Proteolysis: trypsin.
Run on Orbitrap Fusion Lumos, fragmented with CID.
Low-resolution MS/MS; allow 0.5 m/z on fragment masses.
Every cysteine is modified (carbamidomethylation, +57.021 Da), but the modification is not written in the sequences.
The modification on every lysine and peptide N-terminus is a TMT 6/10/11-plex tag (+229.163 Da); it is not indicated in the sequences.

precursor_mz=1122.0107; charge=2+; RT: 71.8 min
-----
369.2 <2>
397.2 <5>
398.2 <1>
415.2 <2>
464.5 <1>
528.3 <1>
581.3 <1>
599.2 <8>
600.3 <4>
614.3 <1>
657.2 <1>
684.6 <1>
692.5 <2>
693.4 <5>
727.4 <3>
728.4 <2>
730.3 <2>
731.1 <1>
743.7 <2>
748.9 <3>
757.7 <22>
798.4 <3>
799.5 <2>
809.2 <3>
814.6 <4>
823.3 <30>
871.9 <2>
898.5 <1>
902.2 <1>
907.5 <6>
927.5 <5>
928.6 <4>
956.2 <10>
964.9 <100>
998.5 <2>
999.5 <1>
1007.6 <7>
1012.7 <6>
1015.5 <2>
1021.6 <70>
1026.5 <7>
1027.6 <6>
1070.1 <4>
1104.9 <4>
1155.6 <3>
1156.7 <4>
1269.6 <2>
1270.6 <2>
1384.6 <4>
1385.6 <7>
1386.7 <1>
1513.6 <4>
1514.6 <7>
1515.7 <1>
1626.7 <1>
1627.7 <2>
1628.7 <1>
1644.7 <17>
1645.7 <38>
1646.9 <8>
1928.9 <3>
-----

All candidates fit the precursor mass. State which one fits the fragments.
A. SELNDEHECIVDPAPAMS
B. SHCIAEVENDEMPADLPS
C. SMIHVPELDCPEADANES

Option B, SHCIAEVENDEMPADLPS.

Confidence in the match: 99%
Matched peaks:
m/z 599.2: y6
m/z 727.4: b4
m/z 798.4: b5
m/z 927.5: b6
m/z 1026.5: b7
m/z 1155.6: b8
m/z 1269.6: b9
m/z 1384.6: b10
m/z 1513.6: b11
m/z 757.7: b11(2+)
m/z 1644.7: b12
m/z 823.3: b12(2+)
m/z 1626.7: b12-H2O
m/z 1627.7: b12-NH3
m/z 956.2: b15-NH3(2+)
m/z 600.3: y6 M+1
m/z 728.4: b4 M+1
m/z 799.5: b5 M+1
m/z 928.6: b6 M+1
m/z 1027.6: b7 M+1
m/z 1628.7: b12-NH3 M+1